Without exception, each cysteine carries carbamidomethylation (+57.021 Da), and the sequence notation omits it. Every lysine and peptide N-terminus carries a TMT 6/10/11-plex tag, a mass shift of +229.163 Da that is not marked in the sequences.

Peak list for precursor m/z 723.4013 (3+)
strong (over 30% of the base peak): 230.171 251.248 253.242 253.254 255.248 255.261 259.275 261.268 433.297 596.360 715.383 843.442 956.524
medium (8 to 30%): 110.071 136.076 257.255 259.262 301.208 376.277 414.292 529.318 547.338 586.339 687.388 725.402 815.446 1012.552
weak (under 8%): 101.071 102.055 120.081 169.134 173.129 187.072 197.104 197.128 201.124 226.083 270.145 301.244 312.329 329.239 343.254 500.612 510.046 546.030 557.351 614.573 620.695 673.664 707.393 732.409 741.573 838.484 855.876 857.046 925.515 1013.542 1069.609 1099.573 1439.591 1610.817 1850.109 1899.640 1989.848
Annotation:
y1 +K 376.28
y2 +G 433.30
y3 +Y 596.36
y4 +E 725.40
y5 +I 838.48
y6 +S 925.52
y7 +S 1012.55
b1 +A 301.21
b2 +I 414.29
b3 +D 529.32
b4 +G 586.34
b5 +E 715.38
b6 +Q 843.44
b7 +I 956.52
b8 +I 1069.61
y4-H2O 707.39
a5 687.39
a6 815.45
int IS-CO 173.13
int GE 187.07
int IS 201.12
Imm-Q 101.07
Imm-E 102.06
Imm-Y 136.08
cleaved tag 230.17
Candidate: AIDGEQIISSSIEYGK
Certainty: confident
Could also be: nothing close
PTMs: only the fixed ones
Monoisotopic mass: 2167.1778 Da
Bond coverage: 15 of 15
Organism: Mytilus galloprovincialis
Neutral mass: 2167.182 Da

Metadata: The sample comes from Mytilus galloprovincialis. Recorded for this sample: material: oocytes; multiplexed conditions: seawater control, DMSO 1.5 M, ethylene glycol 1.5 M, each cryoprotectant with flash freezing or monitored slow freezing; fraction: 4. Cleavage enzyme: trypsin. Spectra were acquired on LTQ Orbitrap Elite.